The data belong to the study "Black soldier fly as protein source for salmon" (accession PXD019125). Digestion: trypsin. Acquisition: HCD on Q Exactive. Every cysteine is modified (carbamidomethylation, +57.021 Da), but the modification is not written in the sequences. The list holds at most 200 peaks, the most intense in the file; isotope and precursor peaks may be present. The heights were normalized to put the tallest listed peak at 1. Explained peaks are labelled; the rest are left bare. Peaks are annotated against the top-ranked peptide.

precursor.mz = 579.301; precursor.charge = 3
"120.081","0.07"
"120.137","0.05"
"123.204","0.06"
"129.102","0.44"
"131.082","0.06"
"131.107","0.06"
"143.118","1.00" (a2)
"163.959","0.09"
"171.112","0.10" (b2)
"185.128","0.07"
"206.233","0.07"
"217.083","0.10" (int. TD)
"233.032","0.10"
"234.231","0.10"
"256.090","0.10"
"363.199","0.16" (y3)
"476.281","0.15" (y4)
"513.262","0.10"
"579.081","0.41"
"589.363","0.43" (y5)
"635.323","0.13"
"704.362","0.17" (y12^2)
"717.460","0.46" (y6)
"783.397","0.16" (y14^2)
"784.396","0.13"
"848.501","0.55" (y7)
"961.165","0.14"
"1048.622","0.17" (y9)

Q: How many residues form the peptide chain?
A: 16 amino acid residues.

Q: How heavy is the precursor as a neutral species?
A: From (m/z − 1.00728) × 3 we get 1734.881 Da.

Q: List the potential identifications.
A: GLGTDEDSIMKLLTSR [99%]

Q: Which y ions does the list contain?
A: y3, y4, y5, y6, y7, y9, y12 and y14.

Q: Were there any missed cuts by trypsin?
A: The peptide has 1, after K11.

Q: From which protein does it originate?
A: Annexin (LOC123739485, A0ABM3EFF0), residues 28 to 43 (shared; other genes: 4).